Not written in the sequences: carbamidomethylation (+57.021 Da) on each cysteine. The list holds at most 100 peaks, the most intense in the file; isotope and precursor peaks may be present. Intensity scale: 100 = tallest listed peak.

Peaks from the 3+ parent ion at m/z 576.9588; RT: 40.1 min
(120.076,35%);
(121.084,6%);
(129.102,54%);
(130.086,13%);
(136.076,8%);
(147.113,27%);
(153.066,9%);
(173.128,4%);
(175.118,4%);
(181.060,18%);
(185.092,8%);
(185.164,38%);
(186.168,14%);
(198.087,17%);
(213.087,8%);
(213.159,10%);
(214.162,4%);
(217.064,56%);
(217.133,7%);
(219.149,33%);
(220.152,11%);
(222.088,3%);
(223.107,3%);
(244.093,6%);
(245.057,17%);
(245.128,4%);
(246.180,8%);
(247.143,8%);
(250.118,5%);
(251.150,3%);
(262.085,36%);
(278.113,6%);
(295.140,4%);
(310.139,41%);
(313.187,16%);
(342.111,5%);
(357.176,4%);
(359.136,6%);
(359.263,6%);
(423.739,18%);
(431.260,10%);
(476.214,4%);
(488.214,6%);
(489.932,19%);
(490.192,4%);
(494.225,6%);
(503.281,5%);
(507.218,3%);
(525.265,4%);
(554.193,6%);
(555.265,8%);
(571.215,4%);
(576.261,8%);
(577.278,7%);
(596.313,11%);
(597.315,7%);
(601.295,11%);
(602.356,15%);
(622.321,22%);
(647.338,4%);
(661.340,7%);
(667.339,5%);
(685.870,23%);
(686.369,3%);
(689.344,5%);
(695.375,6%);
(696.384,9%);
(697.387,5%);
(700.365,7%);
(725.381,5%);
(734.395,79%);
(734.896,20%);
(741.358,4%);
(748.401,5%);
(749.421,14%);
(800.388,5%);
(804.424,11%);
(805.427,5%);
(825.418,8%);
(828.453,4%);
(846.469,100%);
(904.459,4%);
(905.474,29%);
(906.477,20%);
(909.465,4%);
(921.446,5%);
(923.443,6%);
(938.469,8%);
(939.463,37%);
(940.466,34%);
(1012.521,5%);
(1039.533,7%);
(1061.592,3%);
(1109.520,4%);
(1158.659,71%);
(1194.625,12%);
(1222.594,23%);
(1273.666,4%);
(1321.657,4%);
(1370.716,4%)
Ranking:
  M[Oxidation]NPPDPSKPFGGELVK (confidence 0.99)
Mods: oxidation on M1 | Theoretical neutral mass: 1727.8553 Da | Precursor error: -0.4 ppm | Explained intensity: 53% | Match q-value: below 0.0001 | From protein: Extracellular serine-rich protein (SMACR_07157, A0A8S8ZQM1) | Residues: 158-173 | Precursor neutral mass: 1727.855 Da
Ion assignments: y8 = 846.47 | y14++ = 734.40 | y11 = 1158.66 | y1-H2O = 129.10 | internal PPD = 310.14 | b2 = 262.09 | y1 = 147.11 | y13++ = 685.87 | internal PPDPSK = 622.32 | y14++ 13C = 734.90 | y14+++ = 489.93 | y8++ = 423.74 | b2-NH3 = 245.06 | b2-CH4SO = 198.09 | internal PSK = 313.19 | y6 = 602.36 | y7 = 749.42 | y1-NH3 = 130.09 | internal PFGGEL = 601.30 | b10-H2O++ = 555.27 | y2 = 246.18 | b3 = 359.14 | y3 = 359.26 | internal PFGGE = 488.21 | b5-NH3 = 554.19 | internal PPDPS = 494.23 | internal GGE = 244.09 | y14-H2O++ = 725.38 | b3-NH3 = 342.11 | internal PDPSK = 525.27 | y12 = 1273.67 | b10-H2O = 1109.52 | b3-CH4SO = 295.14 | y8-H2O = 828.45 | y13 = 1370.72 | internal GGEL = 357.18 | b5 = 571.22 | y13++ 13C = 686.37 | b5-CH4SO = 507.22 | y10 = 1061.59

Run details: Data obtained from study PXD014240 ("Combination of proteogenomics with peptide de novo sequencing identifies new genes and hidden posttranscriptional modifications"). The sample comes from Sordaria macrospora. Sample conditions: strain: R19027 (wild type); genotype: wild type; genome: PRJNA391581; material: mycelium; time: 7 days; medium: BMM liquid medium; method: trypsin digestion, pH 8. Digestion was done with trypsin.